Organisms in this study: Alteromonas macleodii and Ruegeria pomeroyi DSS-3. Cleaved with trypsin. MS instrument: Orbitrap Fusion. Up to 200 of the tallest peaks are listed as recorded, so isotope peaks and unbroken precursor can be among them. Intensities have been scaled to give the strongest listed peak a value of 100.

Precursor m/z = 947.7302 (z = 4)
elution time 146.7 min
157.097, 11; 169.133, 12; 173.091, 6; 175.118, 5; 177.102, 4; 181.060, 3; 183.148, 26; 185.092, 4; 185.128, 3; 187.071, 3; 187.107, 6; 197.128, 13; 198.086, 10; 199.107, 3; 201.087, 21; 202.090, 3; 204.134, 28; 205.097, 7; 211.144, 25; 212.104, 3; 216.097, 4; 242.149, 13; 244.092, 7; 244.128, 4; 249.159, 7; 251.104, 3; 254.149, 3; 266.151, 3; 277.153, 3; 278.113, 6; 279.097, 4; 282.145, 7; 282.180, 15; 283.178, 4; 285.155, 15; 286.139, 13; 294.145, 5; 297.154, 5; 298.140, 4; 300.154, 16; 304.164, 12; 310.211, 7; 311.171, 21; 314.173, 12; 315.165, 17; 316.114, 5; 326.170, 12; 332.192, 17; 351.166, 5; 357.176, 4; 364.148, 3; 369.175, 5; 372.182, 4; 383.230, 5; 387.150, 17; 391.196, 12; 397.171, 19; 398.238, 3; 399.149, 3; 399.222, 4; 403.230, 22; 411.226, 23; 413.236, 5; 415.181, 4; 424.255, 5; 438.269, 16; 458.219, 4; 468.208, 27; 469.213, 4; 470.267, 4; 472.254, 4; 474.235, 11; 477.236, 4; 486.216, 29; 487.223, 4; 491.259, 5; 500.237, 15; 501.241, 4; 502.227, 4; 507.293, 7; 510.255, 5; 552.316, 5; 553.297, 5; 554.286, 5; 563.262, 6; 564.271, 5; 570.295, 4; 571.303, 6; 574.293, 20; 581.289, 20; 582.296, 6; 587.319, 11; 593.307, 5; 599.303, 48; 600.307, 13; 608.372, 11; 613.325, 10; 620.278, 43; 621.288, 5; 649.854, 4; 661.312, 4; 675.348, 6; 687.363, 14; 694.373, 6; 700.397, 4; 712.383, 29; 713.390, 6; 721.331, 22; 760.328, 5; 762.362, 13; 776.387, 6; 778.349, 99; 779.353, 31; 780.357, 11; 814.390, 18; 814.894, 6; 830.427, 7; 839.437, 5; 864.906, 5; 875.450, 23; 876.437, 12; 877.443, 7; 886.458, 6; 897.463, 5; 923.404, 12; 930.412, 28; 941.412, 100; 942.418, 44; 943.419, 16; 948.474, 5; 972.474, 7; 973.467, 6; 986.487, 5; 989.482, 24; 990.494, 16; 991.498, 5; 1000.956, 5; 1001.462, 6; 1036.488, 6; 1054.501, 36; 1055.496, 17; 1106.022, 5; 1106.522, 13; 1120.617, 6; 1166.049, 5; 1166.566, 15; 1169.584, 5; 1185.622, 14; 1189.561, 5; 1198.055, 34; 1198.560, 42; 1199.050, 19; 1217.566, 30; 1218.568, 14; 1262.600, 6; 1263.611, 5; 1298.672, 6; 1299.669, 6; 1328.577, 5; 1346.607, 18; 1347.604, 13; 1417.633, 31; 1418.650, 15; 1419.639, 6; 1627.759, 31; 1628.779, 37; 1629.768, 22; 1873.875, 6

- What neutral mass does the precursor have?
  Mass (neutral) 3786.892 Da, computed as (m/z − 1.00728) × 4.

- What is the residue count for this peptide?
  36 residues.

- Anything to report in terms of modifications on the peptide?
  Yes, modified as follows: carbamidomethylation on C32.

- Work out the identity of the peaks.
  204.134,y2 +GK
332.192,y3 +Q
403.230,y4 +A
563.262,y5 +C[Carbamidomethyl]
620.278,y6 +G
721.331,y7 +T
778.349,y8 +G
941.412,y9 +Y
1054.501,y10 +I
1217.566,y11 +Y
1346.607,y12 +E
1417.633,y13 +A
1627.759,y15 +PI
814.390,y15²⁺
864.906,y16²⁺ +T
986.487,y19²⁺ +VGS
201.087,b2 +EA
300.154,b3 +V
415.181,b4 +D
486.216,b5 +A
599.303,b6 +I
712.383,b7 +L
875.450,b8 +Y
989.482,b9 +N
1185.622,b11 +PV
1298.672,b12 +I
187.107,y2-NH3
315.165,y3-NH3
760.328,y8-H2O
923.404,y9-H2O
1036.488,y10-H2O
1328.577,y12-H2O
282.145,b3-H2O
397.171,b4-H2O
468.208,b5-H2O
581.289,b6-H2O
694.373,b7-H2O
972.474,b9-NH3
173.091,a2
157.097,internal VG
169.133,internal PV-CO
177.102,internal GF-CO
183.148,internal PI-CO
185.128,internal AI
187.071,internal DA
197.128,internal PV
198.086,internal QS-H2O
199.107,internal TP
205.097,internal GF
211.144,internal PI
212.104,internal NP
216.097,internal QS
242.149,internal IQ
244.128,internal SVG
249.159,internal LY-CO
277.153,internal LY
278.113,internal YN
282.180,internal PIA
286.139,internal AVD
304.164,internal VGF
310.211,internal PVI
311.171,internal NPV
314.173,internal IAE
357.176,internal AVDA
364.148,internal AEY
383.230,internal TPIA
391.196,internal LYN
399.222,internal VDAI
411.226,internal PIAE
413.236,internal DAIL
424.255,internal NPVI
438.269,internal PVIQ
474.235,internal YNPV
477.236,internal IAEY
202.090,b2 isotope
469.213,b5-H2O isotope
487.223,b5 isotope
582.296,b6-H2O isotope
600.307,b6 isotope
713.390,b7 isotope
779.353,y8 isotope
780.357,y8 2nd isotope
814.894,y15²⁺ isotope
942.418,y9 isotope
943.419,y9 2nd isotope
990.494,b9 isotope
991.498,b9 2nd isotope
1055.496,y10 isotope
1218.568,y11 isotope
1299.669,b12 isotope
1347.604,y12 isotope

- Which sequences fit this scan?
  EAVDAILYNPVIQSVGFVGSTPIAEYIYGTGC[Carbamidomethyl]AQGK
ID confidence: secure, 99%

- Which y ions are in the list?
  y2, y3, y4, y5, y6, y7, y8, y9, y10, y11, y12, y13, y15, y16 and y19.

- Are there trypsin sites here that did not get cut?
  No site was missed.